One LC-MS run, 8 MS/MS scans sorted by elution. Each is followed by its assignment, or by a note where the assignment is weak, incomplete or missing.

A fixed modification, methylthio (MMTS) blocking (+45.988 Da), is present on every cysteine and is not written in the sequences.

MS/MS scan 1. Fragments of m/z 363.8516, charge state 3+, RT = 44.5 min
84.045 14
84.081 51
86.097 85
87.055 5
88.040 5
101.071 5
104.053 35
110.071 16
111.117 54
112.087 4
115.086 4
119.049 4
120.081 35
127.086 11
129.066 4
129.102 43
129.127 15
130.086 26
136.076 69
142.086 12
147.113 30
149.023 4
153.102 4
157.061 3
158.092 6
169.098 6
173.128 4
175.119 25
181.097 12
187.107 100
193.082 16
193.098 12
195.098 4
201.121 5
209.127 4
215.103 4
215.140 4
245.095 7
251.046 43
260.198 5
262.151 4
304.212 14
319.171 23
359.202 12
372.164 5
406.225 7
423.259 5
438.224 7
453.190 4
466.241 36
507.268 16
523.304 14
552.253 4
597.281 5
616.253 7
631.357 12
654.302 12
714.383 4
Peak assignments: 84.08 [imm(K-NH3)], 86.10 [imm(L/I)], 88.04 [a1], 104.05 [imm(M)], 110.07 [imm(H)], 129.10 [y1-H2O], 130.09 [y1-NH3], 136.08 [imm(Y)], 147.11 [y1], 187.11 [a2], 215.10 [b2], 245.10 [PM(ox) internal], 260.20 [y2], 372.16 [HAY internal], 406.23 [y7-CH4SO^2], 423.26 [y3], 438.22 [y7^2], 453.19 [PM(ox)HA internal], 616.25 [PM(ox)HAY internal], 631.36 [y5]
Plausible peptides: {"DVPM(ox)HAYIK": "98%"}
Modifications: oxidation on M4; Species: Saccharomyces cerevisiae; Precursor neutral mass: 1088.533 Da

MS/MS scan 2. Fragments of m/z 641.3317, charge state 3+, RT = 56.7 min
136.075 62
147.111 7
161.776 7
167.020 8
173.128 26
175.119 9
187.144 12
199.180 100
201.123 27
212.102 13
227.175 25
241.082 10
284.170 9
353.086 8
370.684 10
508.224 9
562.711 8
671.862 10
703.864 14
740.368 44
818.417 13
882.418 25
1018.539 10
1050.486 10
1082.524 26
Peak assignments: 147.11 [y1], 199.18 [a2], 227.18 [b2], 671.86 [y12-CH4SO^2], 703.86 [y12^2], 818.42 [y7-CH4SO], 882.42 [y7], 1018.54 [y9-CH4SO], 1082.52 [y9]
Plausible peptides: {"IISSDPNITVHHM(ox)SNLK": "90%"}
Modifications: oxidation on M13; Species: Saccharomyces cerevisiae; Precursor neutral mass: 1920.973 Da

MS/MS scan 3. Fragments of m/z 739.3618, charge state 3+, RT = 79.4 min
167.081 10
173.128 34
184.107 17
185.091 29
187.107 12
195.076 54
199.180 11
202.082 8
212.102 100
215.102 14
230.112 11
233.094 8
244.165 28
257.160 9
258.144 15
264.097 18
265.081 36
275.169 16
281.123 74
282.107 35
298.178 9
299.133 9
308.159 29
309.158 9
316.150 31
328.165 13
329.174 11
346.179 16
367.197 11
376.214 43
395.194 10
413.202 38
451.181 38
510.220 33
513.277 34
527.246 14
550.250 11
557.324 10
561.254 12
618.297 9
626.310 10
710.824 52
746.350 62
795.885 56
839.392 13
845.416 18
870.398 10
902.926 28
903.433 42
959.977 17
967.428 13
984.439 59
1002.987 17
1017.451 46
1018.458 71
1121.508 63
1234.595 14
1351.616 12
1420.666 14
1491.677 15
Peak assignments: 167.08 [PS-H2O internal], 184.11 [a2], 185.09 [PS internal], 187.11 [DV-CO internal], 195.08 [b2-NH3], 212.10 [b2], 215.10 [DV internal], 230.11 [TQ internal], 257.16 [y2-H2O], 258.14 [y2-NH3], 275.17 [y2], 281.12 [b3-H2O], 282.11 [b3-NH3], 299.13 [b3], 316.15 [SLD internal], 376.21 [y3], 395.19 [b4-NH3], 413.20 [PSLD internal], 510.22 [b5-NH3], 513.28 [y4], 527.25 [b5], 561.25 [y9^2], 626.31 [b6], 710.82 [y12^2], 746.35 [y13^2], 795.89 [y14^2], 845.42 [y15^2], 870.40 [y7], 902.93 [y16^2], 903.43 [y16^2 M+1], 967.43 [y8-NH3], 984.44 [y8], 1002.99 [y18^2], 1121.51 [y9], 1234.60 [y10], 1420.67 [y12], 1491.68 [y13]
Plausible peptides: {"NPSLDVVAGELHNNNEHTQK": "99%"}
Modifications: none; Species: Saccharomyces cerevisiae; Precursor neutral mass: 2215.064 Da

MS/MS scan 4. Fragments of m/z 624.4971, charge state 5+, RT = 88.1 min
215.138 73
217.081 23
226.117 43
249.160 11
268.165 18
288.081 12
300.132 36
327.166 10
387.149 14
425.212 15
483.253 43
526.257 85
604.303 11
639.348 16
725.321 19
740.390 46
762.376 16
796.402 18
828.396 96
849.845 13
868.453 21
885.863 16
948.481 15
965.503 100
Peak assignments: 215.14 [TI internal], 217.08 [TD internal], 226.12 [PQ internal], 327.17 [PQT internal], 425.21 [y3], 483.25 [y8^2], 526.26 [y4], 639.35 [y5], 740.39 [y6], 849.85 [b15^2], 868.45 [y7], 948.48 [y8-NH3], 965.50 [y8]
Plausible peptides: {"DSNKPHKDSTDQDDDAATIVPQTLTYSR": "90%"}
Modifications: none; Species: Saccharomyces cerevisiae; Precursor neutral mass: 3117.449 Da

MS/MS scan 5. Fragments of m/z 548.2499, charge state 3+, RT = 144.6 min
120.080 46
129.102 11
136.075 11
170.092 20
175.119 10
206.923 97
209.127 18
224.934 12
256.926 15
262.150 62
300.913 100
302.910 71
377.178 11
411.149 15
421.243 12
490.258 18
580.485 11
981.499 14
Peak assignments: 120.08 [imm(F)], 175.12 [y1], 262.15 [y2], 377.18 [y3], 490.26 [y4]
Plausible peptides: {"NMFDHFM(ox)TLLDSR": "75%", "NM(ox)FDHFMTLLDSR": "10%"}
The site of the modification is ambiguous.
Species: Saccharomyces cerevisiae; Precursor neutral mass: 1641.728 Da

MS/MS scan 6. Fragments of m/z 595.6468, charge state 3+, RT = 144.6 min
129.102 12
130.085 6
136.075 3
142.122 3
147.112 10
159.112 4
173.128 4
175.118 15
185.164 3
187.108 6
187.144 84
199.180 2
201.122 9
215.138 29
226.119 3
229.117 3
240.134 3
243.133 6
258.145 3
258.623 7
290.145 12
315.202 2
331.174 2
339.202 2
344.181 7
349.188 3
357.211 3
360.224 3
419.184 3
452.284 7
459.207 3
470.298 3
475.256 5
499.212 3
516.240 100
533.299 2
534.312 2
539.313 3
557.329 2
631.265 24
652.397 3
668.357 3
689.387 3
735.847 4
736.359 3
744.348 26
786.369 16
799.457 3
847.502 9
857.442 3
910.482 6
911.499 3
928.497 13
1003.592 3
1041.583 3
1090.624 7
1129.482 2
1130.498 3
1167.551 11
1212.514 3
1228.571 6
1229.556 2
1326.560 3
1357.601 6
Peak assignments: 173.13 [IS-CO internal], 175.12 [y1], 201.12 [IS internal], 215.14 [LE-CO internal], 229.12 [LD internal], 240.13 [b2-H2O], 243.13 [LE internal], 258.15 [b2], 258.62 [y4^2], 290.15 [y2], 339.20 [b3-H2O], 357.21 [b3], 419.18 [y3], 452.28 [b4-H2O], 459.21 [SLEE internal], 470.30 [b4], 499.21 [y4-NH3], 516.24 [y4], 539.31 [b5-H2O], 557.33 [b5], 631.27 [y5], 652.40 [b6-H2O], 744.35 [y6], 799.46 [b7], 857.44 [y7], 910.48 [b8-H2O], 928.50 [b8], 1041.58 [b9]
Plausible peptides: {"EKVISLEEILDPEDR": "99%"}
Modifications: none; Species: Saccharomyces cerevisiae; Precursor neutral mass: 1783.919 Da

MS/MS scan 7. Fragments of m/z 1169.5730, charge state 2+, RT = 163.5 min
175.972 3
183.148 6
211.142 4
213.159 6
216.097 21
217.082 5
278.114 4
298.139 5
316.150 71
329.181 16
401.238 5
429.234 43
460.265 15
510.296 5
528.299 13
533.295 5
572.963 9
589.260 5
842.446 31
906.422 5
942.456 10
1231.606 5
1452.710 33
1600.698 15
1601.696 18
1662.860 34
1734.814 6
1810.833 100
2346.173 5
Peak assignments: 183.15 [PI-CO internal], 211.14 [PI internal], 213.16 [VL internal], 217.08 [b2], 278.11 [YN internal], 298.14 [b3-H2O], 316.15 [b3], 401.24 [a4], 429.23 [b4], 460.27 [y3], 510.30 [b5-H2O], 528.30 [b5], 842.45 [y7], 1231.61 [y10], 1600.70 [y13], 1601.70 [y13 M+1], 1810.83 [y15]
Plausible peptides: {"TDVLVPIGCYNFQPAVDWVR": "90%"}
Modifications: only the fixed ones; Species: Saccharomyces cerevisiae; Precursor neutral mass: 2337.131 Da

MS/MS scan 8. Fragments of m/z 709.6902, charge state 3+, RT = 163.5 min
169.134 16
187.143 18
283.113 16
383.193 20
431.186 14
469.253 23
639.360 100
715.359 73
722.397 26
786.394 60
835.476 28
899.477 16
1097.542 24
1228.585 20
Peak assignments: 383.19 [b4-NH3], 469.25 [y3], 639.36 [y5], 715.36 [b7], 722.40 [y6-CH4SO], 786.39 [y6], 835.48 [y7-CH4SO], 899.48 [y7], 1097.54 [b11], 1228.59 [b12]
Plausible peptides: {"KSPSSVEPVADMLM(ox)GLFFR": "90%"}
Modifications: oxidation on M14; Species: Saccharomyces cerevisiae; Precursor neutral mass: 2126.049 Da

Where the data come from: The sample comes from Saccharomyces cerevisiae. Yeast grown in YPD to mid-log phase and lysed by cryogrinding with NEM. Lysate was native or urea-denatured, then pulled down with OtUBD or control resin and eluted with glycine pH 2.5. Proteins were MMTS-alkylated, trypsin-digested and analysed by LC-MS/MS on a Q Exactive. The sample: material: whole cell lysate, affinity pulldown eluate; medium: YPD; time: mid-exponential phase. Digestion of the proteins employed trypsin. Acquisition was done on Q Exactive.